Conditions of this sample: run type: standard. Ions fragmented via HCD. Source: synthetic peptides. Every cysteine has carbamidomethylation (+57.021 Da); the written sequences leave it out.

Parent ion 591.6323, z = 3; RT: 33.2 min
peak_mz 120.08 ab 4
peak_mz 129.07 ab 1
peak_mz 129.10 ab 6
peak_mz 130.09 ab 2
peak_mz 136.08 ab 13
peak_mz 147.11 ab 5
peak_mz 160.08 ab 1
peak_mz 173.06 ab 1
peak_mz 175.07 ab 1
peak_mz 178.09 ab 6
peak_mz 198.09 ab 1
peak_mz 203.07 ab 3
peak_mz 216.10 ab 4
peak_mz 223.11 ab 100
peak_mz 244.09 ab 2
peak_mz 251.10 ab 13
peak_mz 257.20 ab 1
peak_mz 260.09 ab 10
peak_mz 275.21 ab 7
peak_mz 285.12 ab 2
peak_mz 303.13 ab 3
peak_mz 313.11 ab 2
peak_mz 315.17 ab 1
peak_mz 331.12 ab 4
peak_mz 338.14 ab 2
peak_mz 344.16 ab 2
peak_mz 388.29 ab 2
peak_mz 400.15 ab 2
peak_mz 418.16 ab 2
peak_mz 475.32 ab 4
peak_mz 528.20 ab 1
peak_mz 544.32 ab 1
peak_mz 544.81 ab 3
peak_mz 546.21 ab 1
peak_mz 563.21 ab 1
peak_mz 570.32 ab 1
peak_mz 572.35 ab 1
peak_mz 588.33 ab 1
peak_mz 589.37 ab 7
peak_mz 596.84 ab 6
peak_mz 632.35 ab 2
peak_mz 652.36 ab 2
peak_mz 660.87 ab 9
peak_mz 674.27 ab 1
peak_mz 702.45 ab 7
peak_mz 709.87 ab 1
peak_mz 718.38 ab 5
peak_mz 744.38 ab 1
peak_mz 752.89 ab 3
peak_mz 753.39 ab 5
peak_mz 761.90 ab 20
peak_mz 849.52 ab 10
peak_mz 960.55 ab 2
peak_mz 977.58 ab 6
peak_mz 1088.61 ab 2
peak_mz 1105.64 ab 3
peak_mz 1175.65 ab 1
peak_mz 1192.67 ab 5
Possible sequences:
#1 SYSDGASQQFLNSIKK (0.99)
PTMs: none
Formula: C77H121N21O27
Intensity explained: 92%
Neutral mass: 1771.875 Da
Peak annotations:
imm(F) 120.08
internal GA 129.07
y1-H2O 129.10
y1-NH3 130.09
imm(Y) 136.08
y1 147.11
internal DG 173.06
internal SD-CO 175.07
internal SQ-H2O 198.09
internal SD 203.07
internal SQ 216.10
a2 223.11
internal DGA 244.09
b2 251.10
y2-H2O 257.20
internal SDG 260.09
y2 275.21
internal LNS 315.17
internal SDGA 331.12
b3 338.14
internal SQQ 344.16
y3 388.29
y4 475.32
y9-H2O++ 544.32
y9-NH3++ 544.81
b6-H2O 563.21
y10-NH3++ 588.33
y5 589.37
y10++ 596.84
y11++ 632.35
y12-NH3++ 652.36
y12++ 660.87
y6 702.45
y13-NH3++ 709.87
y13++ 718.38
y14-H2O++ 752.89
y14-NH3++ 753.39
y14++ 761.90
y7 849.52
y8-NH3 960.55
y8 977.58
y9-NH3 1088.61
y9 1105.64
y10-NH3 1175.65
y10 1192.67